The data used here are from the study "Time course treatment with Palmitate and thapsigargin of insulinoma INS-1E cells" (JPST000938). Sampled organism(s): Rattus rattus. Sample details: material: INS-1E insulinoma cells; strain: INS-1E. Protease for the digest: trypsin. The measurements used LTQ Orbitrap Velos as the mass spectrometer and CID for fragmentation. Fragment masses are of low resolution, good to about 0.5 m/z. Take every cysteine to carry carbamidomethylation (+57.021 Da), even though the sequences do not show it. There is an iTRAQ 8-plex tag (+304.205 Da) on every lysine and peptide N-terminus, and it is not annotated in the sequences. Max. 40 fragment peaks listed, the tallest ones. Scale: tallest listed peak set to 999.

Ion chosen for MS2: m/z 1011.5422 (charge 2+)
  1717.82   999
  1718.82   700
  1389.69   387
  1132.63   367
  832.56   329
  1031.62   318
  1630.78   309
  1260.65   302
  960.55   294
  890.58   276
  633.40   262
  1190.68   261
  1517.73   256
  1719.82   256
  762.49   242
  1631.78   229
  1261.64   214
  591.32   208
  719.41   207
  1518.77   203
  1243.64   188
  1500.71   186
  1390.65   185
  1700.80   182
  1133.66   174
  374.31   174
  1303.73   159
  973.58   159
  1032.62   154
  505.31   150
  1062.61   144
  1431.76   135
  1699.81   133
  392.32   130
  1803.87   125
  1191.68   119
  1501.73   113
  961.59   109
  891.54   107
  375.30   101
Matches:
* SLQEQTAQLQSELSR, probability 99%
Mods: only the fixed ones | Elemental formula: C77[13C]7H144N25[15N]O31 | Mass error: +0.1 ppm | Explained intensity: 70% | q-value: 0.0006 | Observed mass: 2021.070 Da | Residues whose order the peaks leave open: S11-E12, L13-R15
Peak assignments:
  375.30 y3
  392.32 b1
  505.31 b2
  591.32 y5
  633.40 b3
  719.41 y6
  762.49 b4
  832.56 y7
  890.58 b5
  891.54 b5 isotope
  960.55 y8
  961.59 y8 isotope
  973.58 b6-H2O
  1031.62 y9
  1032.62 y9 isotope
  1062.61 b7
  1132.63 y10
  1133.66 y10 isotope
  1190.68 b8
  1191.68 b8 isotope
  1243.64 y11-NH3
  1260.65 y11
  1261.64 y11 isotope
  1303.73 b9
  1389.69 y12
  1390.65 y12 isotope
  1431.76 b10
  1500.71 y13-NH3 or b11-H2O
  1517.73 y13
  1630.78 y14
  1631.78 y14 isotope